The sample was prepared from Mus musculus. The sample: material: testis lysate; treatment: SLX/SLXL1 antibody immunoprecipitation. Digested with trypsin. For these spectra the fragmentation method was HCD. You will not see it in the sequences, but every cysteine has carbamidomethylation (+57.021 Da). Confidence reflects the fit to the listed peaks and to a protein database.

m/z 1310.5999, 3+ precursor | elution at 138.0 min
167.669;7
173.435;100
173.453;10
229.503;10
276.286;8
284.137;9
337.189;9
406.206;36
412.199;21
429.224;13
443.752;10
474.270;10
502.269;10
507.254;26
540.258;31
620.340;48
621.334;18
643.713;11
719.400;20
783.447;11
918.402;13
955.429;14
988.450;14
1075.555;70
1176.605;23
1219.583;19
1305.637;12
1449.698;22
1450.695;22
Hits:
- TTDDSYSLAPWQQPQTEEFQQGSETPMQVLTGSSR: 60%
Observed mass: 3928.778 Da
Labelled peaks:
284.137	int(PW)
406.206	y4
412.199	int(PWQ)
507.254	y5
540.258	int(PWQQ)
620.340	y6
719.400	y7
1075.555	y10
1176.605	y11
1305.637	y12
1449.698	y14
1450.695	y14 isotope